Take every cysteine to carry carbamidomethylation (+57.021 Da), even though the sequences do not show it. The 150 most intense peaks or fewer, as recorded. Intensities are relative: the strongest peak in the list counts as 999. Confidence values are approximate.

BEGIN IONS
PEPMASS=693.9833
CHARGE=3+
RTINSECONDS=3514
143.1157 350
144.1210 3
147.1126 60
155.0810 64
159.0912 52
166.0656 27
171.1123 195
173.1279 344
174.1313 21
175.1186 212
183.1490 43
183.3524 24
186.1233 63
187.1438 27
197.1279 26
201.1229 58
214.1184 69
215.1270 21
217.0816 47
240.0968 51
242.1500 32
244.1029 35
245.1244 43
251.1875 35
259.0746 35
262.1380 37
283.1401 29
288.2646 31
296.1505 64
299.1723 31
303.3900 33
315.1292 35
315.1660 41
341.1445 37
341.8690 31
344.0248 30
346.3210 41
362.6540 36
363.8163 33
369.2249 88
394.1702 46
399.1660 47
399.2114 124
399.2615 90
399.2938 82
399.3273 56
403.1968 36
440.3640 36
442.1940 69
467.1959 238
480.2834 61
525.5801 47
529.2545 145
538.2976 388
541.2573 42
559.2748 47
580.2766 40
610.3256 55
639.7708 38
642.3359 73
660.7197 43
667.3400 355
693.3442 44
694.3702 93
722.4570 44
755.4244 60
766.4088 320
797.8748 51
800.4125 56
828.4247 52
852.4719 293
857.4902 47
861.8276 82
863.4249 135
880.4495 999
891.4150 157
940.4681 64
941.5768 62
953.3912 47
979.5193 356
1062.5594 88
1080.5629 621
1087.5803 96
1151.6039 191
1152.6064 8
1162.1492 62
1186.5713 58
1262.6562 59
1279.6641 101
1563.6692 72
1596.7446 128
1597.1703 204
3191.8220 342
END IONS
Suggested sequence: NYCFTNAQNDPLLCPPR - 90%
Precursor mass error: -1.0 ppm | Taxon: Schistosoma mansoni
Annotated peaks: y1 = 175.1186 | y3 = 369.2249 | y4 = 529.2545 | y5 = 642.3359 | y6 = 755.4244 | y7 = 852.4719
Likely co-fragmented peptide: VAADTTLQQATVNVEYISR (3+, m/z 693.69): b2 = 171.1123 | b3 = 242.1500 | y4 = 538.2976 | b6 = 559.2748 | y5 = 667.3400 | y6 = 766.4088 | b8 = 800.4125 | y7 = 880.4495 | y8 = 979.5193 | y9 = 1080.5629 | y10 = 1151.6039 | y11 = 1279.6641

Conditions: The sample material stems from Schistosoma mansoni. The sample: material: esophageal fragment of adult worm; time: adult, 45 days after mouse infection. enzyme=trypsin. Spectra were acquired on Q Exactive HF.